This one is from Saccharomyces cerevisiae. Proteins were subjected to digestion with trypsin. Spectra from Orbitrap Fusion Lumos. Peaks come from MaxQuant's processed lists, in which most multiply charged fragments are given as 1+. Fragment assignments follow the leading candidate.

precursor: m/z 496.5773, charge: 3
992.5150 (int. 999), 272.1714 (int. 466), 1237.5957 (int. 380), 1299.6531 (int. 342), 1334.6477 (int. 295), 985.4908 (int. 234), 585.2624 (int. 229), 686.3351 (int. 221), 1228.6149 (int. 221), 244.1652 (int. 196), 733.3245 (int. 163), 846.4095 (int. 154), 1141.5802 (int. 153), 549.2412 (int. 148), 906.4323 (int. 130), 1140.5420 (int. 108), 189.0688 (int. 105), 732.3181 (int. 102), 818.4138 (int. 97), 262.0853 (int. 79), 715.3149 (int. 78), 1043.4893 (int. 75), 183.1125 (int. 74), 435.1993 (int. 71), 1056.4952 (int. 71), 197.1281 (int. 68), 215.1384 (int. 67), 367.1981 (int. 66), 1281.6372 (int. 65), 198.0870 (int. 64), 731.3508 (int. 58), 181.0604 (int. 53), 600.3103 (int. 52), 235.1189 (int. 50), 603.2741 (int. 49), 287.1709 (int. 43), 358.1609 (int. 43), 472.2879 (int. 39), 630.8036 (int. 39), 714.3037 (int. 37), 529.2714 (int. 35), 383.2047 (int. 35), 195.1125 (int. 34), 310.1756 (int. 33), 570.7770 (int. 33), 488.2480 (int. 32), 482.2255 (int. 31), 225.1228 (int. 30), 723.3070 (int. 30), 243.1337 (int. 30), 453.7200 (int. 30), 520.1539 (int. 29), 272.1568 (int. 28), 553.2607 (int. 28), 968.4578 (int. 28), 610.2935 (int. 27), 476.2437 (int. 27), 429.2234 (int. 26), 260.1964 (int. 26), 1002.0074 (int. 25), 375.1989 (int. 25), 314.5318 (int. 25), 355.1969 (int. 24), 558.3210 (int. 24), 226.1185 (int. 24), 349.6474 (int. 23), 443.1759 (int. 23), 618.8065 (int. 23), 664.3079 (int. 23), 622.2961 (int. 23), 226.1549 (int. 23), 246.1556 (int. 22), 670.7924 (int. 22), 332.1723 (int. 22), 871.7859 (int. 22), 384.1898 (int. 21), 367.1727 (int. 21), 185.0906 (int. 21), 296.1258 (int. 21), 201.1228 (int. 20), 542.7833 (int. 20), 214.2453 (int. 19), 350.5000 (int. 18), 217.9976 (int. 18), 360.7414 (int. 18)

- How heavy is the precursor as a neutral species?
  The value is 1486.710 Da, the product of (m/z − 1.00728) and 3.

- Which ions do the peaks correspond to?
  244.1652	y2 +PK
686.3351	y6
985.4908	y9 +GNK
542.7833	y10^2 +V
1141.5802	y11 +G
1228.6149	y12 +S
1299.6531	y13 +A
189.0688	b2 +GM
226.1549	y2-H2O
355.1969	y3-H2O
1281.6372	y13-H2O
968.4578	b11-H2O
443.1759	internal PSEE

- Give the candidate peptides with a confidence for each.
  GMASGVGNKPSEEPK
Probability: 99%